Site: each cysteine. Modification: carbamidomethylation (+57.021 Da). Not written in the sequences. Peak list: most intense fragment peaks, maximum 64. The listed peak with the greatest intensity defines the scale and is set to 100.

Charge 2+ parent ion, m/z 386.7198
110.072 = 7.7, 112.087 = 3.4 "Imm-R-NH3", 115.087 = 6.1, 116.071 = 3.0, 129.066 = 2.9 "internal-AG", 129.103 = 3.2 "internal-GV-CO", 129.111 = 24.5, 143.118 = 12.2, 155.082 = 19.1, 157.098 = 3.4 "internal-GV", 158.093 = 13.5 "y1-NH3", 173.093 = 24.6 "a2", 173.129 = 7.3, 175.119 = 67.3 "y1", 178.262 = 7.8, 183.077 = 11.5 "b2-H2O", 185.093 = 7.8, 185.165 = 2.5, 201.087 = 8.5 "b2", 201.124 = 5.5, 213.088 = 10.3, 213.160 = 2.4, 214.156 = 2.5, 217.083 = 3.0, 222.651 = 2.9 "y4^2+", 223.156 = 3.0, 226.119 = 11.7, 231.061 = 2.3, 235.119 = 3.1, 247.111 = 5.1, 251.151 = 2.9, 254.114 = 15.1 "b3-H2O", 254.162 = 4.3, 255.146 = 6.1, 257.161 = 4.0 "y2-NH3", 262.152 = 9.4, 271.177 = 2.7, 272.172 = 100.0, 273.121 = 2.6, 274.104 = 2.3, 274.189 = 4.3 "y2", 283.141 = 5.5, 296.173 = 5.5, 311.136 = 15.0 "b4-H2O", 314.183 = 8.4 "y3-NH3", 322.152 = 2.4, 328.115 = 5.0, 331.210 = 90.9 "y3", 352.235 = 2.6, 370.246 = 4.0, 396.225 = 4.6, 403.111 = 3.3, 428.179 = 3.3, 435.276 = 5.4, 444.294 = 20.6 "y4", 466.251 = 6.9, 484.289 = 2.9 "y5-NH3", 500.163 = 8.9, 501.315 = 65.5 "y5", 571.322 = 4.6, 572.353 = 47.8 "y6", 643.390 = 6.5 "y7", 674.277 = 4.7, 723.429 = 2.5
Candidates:
  EAAGIGVR: almost certain, 99%
Mods: none
Calculated mass: 771.4239 Da
Share of listed intensity explained: 55%
Cleavages seen: 7 of 7
Protein's organism: Rhizobium etli
Neutral mass: 771.425 Da
Residues whose order the peaks leave open: none

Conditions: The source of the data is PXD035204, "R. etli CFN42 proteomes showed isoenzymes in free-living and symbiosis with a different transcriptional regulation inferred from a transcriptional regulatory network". Derived from Rhizobium etli CFN 42. Recorded for this sample: strain: CFN42; material: free-living cells; setting: free-living culture; time: 6 h growth; medium: minimal medium with ammonium chloride and succinate. Peptides were generated by digestion with trypsin. The peptide ions were fragmented by HCD; the mass spectrometer was LTQ.